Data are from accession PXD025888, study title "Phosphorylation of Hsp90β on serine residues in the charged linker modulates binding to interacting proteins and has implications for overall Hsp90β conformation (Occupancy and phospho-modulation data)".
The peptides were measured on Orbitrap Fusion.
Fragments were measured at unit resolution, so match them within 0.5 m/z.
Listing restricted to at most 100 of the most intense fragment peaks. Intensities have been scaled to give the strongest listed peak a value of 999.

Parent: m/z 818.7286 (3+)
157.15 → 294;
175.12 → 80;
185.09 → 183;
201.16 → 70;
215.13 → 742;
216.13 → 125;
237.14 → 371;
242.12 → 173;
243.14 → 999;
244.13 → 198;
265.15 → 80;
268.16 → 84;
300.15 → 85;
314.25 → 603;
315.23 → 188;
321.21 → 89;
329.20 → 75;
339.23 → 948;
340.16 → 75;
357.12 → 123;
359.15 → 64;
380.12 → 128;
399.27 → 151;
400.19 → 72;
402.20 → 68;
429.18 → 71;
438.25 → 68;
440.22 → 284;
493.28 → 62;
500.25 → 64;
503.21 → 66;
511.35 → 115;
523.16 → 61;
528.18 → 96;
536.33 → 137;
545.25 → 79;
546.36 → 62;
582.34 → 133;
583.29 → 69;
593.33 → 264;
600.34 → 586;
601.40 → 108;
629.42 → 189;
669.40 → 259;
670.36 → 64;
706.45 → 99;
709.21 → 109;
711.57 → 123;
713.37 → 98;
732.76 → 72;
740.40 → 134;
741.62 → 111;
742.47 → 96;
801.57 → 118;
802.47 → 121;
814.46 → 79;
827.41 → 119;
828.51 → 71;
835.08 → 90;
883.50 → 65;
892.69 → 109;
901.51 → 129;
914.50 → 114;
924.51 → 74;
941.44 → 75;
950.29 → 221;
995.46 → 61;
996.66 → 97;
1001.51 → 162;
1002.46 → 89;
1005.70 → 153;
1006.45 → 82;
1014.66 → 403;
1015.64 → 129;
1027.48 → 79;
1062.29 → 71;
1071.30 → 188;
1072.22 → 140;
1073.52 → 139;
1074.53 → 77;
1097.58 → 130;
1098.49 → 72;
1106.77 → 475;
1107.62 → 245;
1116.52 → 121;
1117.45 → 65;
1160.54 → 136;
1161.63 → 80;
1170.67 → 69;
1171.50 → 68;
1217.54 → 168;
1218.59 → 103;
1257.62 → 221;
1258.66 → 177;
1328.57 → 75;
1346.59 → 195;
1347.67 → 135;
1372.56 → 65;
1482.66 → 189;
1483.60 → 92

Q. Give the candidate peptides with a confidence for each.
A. LEAIEDDSVK(+8)ETDSSSASAATPSK(+8)
Est. probability: 99%
Close rivals: none

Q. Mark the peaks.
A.
215.13: a2
242.12: y2
243.14: b2
314.25: b3
321.21: y3-H2O
339.23: y3
399.27: a4
440.22: y4
493.28: y5-H2O
511.35: y5
528.18: y16(3+) or a5
582.34: y6
600.34: y13-H2O(2+)
669.40: y7
670.36: y7 M+1
740.40: y8
814.46: b15(2+)
827.41: y9
828.51: y9 M+1
835.08: y17(2+)
883.50: y18-H2O(2+)
892.69: y18(2+)
914.50: y10
1001.51: y11
1002.46: y11 M+1
1014.66: y20(2+)
1071.30: y21(2+)
1106.77: y22(2+)
1116.52: y12
1117.45: y12 M+1
1217.54: y13
1218.59: y13 M+1
1328.57: y14-H2O
1346.59: y14
1347.67: y14 M+1
1482.66: y15
1483.60: y15 M+1

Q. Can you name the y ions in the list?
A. y2, y3, y4, y5, y6, y7, y8, y9, y10, y11, y12, y13, y14, y15, y17, y18, y20, y21 and y22.

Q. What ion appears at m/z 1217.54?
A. The peak at m/z 1217.54 is the ion y13, which here means the last 13 residues (TDSSSASAATPSK), charge 1+.

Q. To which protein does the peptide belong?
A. Ubiquitin carboxyl-terminal hydrolase 14 (USP14, P54578), residues 215 to 238.

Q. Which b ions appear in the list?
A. b2, b3 and b15.